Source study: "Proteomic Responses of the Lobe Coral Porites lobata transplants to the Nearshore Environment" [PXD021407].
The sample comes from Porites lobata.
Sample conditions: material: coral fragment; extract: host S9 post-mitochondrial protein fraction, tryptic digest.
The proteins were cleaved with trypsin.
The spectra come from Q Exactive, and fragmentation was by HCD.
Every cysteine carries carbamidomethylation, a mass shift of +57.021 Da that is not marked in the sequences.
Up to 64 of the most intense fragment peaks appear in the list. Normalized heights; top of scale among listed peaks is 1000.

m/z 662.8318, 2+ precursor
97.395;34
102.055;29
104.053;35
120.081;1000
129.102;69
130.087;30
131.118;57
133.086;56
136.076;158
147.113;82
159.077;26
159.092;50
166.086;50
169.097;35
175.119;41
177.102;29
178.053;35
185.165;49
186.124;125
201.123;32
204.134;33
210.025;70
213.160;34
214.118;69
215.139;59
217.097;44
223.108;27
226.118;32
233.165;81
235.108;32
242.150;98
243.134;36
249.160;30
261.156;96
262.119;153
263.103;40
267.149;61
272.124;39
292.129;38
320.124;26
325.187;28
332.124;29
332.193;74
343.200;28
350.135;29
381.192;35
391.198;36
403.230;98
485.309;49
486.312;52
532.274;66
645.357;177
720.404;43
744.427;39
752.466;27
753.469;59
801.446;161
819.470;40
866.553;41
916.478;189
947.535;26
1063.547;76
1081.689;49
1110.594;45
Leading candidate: GGFFDGVLEAAGGK
Conf.: 0.99
Other candidates: none in contention
Modified residues: none | Formula: C60H89N15O19 | Mass error: +2.4 ppm | Matched intensity: 61% | Backbone bonds with an ion: 11 of 13 | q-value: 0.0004 | Order not fixed by the main ion series: G1-F3
Labelled peaks:
| m/z | ion |
|---|---|
| 102.055 | imm(E) |
| 120.081 | imm(F) |
| 129.102 | y_1-H2O |
| 130.087 | y_1-NH3 |
| 147.113 | y_1 |
| 185.165 | int. VL-CO |
| 186.124 | y_2-H2O |
| 204.134 | y_2 |
| 213.160 | int. VL |
| 215.139 | int. LE-CO |
| 235.108 | int. FD-CO |
| 243.134 | int. LE |
| 261.156 | y_3 |
| 262.119 | b_3 |
| 263.103 | int. FD |
| 272.124 | int. DGV |
| 320.124 | int. FDG |
| 332.193 | y_4 |
| 403.230 | y_5 |
| 532.274 | y_6 |
| 645.357 | y_7 |
| 744.427 | y_8 |
| 801.446 | y_9 |
| 916.478 | y_10 |
| 1063.547 | y_11 |